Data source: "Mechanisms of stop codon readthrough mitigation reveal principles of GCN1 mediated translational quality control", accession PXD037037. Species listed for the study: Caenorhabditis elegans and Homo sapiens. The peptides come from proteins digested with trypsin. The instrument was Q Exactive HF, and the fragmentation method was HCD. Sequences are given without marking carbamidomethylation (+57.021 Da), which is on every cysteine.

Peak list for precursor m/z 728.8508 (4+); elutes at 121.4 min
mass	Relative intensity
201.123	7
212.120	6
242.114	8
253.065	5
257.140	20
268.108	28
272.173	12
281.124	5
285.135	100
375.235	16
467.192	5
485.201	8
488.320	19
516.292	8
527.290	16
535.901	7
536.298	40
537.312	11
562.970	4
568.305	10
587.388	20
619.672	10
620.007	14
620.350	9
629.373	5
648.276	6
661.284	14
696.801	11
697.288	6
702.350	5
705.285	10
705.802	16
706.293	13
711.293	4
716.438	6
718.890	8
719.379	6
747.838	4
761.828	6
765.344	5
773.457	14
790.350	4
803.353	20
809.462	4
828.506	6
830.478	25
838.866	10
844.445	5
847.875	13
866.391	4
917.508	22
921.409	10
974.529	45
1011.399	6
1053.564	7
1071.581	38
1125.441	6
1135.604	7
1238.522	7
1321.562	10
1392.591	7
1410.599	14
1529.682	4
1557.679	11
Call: FHPEDTHMYHGGITAFPGSGGEVLSLR
Estimated probability: 99%
Molecular formula: C130H190N36O39S
Theoretical neutral mass: 2911.3712 Da
Precursor mass error: +1.0 ppm
Matched intensity: 60%
Bonds covered: 14 of 26
Protein match: Large ribosomal subunit protein mL50 (mrpl-50, Q22623)
Position in protein: 198-224
Taxon: Caenorhabditis elegans
Measured neutral mass: 2911.374 Da
Explained peaks:
201.12	int LS
242.11	int PGS
257.14	a2
285.14	b2
375.24	y3
485.20	int PGSGGE
488.32	y4
527.29	y11-H2O++
536.30	y11++
587.39	y5
648.28	b10++
705.29	b12++
716.44	y6
761.83	b13++
773.46	y7
803.35	b14-H2O++
830.48	y8
838.87	b15-H2O++
847.88	b15++
917.51	y9
921.41	b16++
974.53	y10
1053.56	y11-H2O
1071.58	y11